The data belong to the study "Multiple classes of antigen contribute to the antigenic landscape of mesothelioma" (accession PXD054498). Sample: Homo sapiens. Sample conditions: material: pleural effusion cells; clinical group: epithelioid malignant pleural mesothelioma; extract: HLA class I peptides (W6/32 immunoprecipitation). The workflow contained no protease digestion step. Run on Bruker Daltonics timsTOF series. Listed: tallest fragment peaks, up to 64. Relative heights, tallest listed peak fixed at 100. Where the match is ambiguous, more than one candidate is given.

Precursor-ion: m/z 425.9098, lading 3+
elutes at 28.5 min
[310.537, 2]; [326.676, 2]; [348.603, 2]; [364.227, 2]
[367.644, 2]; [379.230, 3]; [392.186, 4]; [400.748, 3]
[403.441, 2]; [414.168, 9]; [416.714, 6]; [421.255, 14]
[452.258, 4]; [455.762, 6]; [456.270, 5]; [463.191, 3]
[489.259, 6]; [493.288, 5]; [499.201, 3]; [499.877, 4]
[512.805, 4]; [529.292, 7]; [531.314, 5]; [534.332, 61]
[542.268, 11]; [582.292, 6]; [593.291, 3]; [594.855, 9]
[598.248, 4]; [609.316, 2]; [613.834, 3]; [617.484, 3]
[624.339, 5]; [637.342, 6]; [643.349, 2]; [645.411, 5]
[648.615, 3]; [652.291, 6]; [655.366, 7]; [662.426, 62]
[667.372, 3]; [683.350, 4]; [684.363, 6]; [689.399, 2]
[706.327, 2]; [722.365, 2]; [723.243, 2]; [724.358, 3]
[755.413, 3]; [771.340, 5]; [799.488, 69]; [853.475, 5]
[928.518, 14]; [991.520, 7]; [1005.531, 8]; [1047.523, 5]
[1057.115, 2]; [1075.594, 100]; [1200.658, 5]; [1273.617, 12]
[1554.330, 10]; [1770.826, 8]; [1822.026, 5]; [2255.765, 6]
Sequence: SIFEHKIVFR
How sure: high
Elemental formula: C61H94N16O14
Error: -4.7 ppm
Matched intensity: 64%
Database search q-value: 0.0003
Protein match: Zinc transporter ZIP6 (SLC39A6, Q13433)
Location: 743-752
Measured neutral mass: 1274.708 Da
Order not fixed by the main ion series: V8-R10
Matched peaks: 414.17 int(FEH), 421.26 y3, 455.76 y7-H2O^2, 456.27 y7-H2O^2+i, 529.29 y8-H2O^2, 534.33 y4, 542.27 int(FEHK), 594.86 y9^2, 645.41 y5-NH3, 662.43 y5, 724.36 b6-H2O, 799.49 y6, 928.52 y7, 1075.59 y8